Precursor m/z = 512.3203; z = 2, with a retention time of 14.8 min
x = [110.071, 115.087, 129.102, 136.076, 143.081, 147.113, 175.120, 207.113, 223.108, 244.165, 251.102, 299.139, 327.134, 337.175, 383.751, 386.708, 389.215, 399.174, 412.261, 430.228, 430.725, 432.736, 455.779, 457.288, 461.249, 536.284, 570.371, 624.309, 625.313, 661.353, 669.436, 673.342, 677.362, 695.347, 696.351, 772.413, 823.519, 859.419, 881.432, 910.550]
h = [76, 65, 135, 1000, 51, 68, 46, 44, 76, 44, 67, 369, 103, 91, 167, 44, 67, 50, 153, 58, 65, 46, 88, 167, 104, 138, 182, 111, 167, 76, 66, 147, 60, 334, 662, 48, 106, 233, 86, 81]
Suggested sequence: LSGPVIGRPK
Probability: 99%
Modifications: none; Elemental formula: C46H82N14O12; Mass error: +2.3 ppm; Protein match: 3-hydroxyacyl-CoA dehydrogenase NAD-binding protein (Celly_2545, F0RIL8); Position in protein: 238-247; Species: Cellulophaga lytica; Measured neutral mass: 1022.626 Da
Peak annotations:
129.102,y1-18
147.113,y1
244.165,y2
383.751,y7^2+
412.261,y8^2+
455.779,y9^2+
457.288,y4
570.371,y5
669.436,y6
823.519,y8
910.550,y9

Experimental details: The study's record names Cellulophaga lytica and Pseudosulfitobacter pseudonitzschiae. Experimental condition: material: cells from agar colonies; medium: RMAR agar (1.2% agar). The peptides come from proteins digested with trypsin. Spectra were acquired by HCD fragmentation; the instrument was Orbitrap Exploris 480.